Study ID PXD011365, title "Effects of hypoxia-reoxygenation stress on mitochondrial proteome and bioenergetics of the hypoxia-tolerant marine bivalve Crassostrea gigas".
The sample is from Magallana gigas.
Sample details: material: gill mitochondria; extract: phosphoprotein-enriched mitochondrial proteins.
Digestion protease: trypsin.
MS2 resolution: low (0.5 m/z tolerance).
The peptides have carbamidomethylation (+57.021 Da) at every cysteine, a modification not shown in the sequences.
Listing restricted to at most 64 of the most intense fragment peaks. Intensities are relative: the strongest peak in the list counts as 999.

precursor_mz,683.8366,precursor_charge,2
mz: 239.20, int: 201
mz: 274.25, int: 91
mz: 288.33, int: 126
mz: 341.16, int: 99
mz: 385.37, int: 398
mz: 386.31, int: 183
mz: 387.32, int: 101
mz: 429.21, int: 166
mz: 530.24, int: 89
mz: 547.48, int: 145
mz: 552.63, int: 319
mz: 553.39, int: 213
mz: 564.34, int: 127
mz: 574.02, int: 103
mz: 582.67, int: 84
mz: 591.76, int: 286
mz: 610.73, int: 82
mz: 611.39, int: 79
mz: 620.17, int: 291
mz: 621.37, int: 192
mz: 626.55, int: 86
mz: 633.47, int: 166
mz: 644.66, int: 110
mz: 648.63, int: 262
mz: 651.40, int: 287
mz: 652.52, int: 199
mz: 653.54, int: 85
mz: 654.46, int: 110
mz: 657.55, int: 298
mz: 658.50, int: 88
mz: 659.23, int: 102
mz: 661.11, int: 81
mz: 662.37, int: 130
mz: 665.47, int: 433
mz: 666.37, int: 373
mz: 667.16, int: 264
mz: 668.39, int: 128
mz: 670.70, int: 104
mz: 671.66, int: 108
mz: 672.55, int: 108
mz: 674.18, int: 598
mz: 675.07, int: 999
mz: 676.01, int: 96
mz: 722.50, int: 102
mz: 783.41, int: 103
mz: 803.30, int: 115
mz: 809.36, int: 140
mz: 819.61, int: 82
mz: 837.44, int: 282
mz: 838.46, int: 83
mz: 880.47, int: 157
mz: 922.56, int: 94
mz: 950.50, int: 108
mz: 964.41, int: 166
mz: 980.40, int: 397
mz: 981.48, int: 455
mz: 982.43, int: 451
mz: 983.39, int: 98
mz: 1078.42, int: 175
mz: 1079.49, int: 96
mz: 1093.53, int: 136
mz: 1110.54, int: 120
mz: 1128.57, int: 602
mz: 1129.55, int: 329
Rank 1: THFTAEGEVTFK, 0.99
PTMs: none | Molecular formula: C62H91N15O20 | Backbone bonds with an ion: 5 of 11 | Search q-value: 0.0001 | Measured neutral mass: 1365.659 Da
Identified fragments:
mz: 239.20, int: 201 <b2+>
mz: 274.25, int: 91 <?>
mz: 288.33, int: 126 <?>
mz: 341.16, int: 99 <?>
mz: 385.37, int: 398 <?>
mz: 386.31, int: 183 <?>
mz: 387.32, int: 101 <?>
mz: 429.21, int: 166 <?>
mz: 530.24, int: 89 <a5+>
mz: 547.48, int: 145 <?>
mz: 552.63, int: 319 <?>
mz: 553.39, int: 213 <?>
mz: 564.34, int: 127 <?>
mz: 574.02, int: 103 <?>
mz: 582.67, int: 84 <?>
mz: 591.76, int: 286 <?>
mz: 610.73, int: 82 <?>
mz: 611.39, int: 79 <?>
mz: 620.17, int: 291 <?>
mz: 621.37, int: 192 <?>
mz: 626.55, int: 86 <?>
mz: 633.47, int: 166 <y11++>
mz: 644.66, int: 110 <?>
mz: 648.63, int: 262 <?>
mz: 651.40, int: 287 <?>
mz: 652.52, int: 199 <?>
mz: 653.54, int: 85 <?>
mz: 654.46, int: 110 <?>
mz: 657.55, int: 298 <?>
mz: 658.50, int: 88 <?>
mz: 659.23, int: 102 <?>
mz: 661.11, int: 81 <?>
mz: 662.37, int: 130 <y6-H2O+>
mz: 665.47, int: 433 <?>
mz: 666.37, int: 373 <?>
mz: 667.16, int: 264 <?>
mz: 668.39, int: 128 <?>
mz: 670.70, int: 104 <?>
mz: 671.66, int: 108 <?>
mz: 672.55, int: 108 <?>
mz: 674.18, int: 598 <?>
mz: 675.07, int: 999 <prec-H2O++>
mz: 676.01, int: 96 <?>
mz: 722.50, int: 102 <?>
mz: 783.41, int: 103 <?>
mz: 803.30, int: 115 <?>
mz: 809.36, int: 140 <y7+>
mz: 819.61, int: 82 <?>
mz: 837.44, int: 282 <?>
mz: 838.46, int: 83 <?>
mz: 880.47, int: 157 <y8+>
mz: 922.56, int: 94 <?>
mz: 950.50, int: 108 <?>
mz: 964.41, int: 166 <?>
mz: 980.40, int: 397 <?>
mz: 981.48, int: 455 <y9+>
mz: 982.43, int: 451 <?>
mz: 983.39, int: 98 <?>
mz: 1078.42, int: 175 <?>
mz: 1079.49, int: 96 <?>
mz: 1093.53, int: 136 <?>
mz: 1110.54, int: 120 <?>
mz: 1128.57, int: 602 <y10+>
mz: 1129.55, int: 329 <y10+ iso1>